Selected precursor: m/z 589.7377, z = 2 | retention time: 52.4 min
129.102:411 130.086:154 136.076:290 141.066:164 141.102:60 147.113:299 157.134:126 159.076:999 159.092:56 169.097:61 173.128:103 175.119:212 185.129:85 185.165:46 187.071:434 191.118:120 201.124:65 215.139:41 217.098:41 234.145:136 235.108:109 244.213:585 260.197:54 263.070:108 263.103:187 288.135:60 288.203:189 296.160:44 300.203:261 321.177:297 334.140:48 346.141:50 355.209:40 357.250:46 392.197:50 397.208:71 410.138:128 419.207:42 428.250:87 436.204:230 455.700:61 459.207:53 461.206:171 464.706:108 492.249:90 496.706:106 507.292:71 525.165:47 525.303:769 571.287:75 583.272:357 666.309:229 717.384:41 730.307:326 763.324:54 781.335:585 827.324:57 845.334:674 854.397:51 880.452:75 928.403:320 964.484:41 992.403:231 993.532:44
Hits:
* DAFDM(ox)FDSSK (firm, 99%)
Modifications: oxidation on M5
Molecular formula: C50H71N11O20S
Precursor mass error: +0.9 ppm
Intensity explained: 55%
Cleavages seen: 8 of 9
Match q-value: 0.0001
Taxon: Entamoeba histolytica
Observed mass: 1177.461 Da
Residues the ladder does not order: D1-A2
Assignments: 129.102 y1-H2O | 130.086 y1-NH3 | 147.113 y1 | 159.076 a2 | 187.071 b2 | 234.145 y2 | 321.177 y3 | 334.140 b3 | 410.138 int(FDM(ox)) | 436.204 y4 | 464.706 y8-CH4SO 2+ | 496.706 y8 2+ | 525.165 int(DM(ox)FD) | 583.272 y5 | 666.309 y6-CH4SO | 730.307 y6 | 781.335 y7-CH4SO | 827.324 y7-H2O | 845.334 y7 | 928.403 y8-CH4SO | 992.403 y8

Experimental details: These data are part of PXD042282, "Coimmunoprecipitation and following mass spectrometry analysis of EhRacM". Source organism: Entamoeba histolytica HM-1:IMSS. Conditions of this sample: strain: HM-1:IMSS; material: trophozoites; genotype: empty vector (pEhEx-HA mock); treatment: DSP crosslinking; medium: BIS medium; extract: anti-HA co-immunoprecipitation eluate. Digestion of the proteins employed trypsin. The peptides were measured on Orbitrap Fusion Lumos.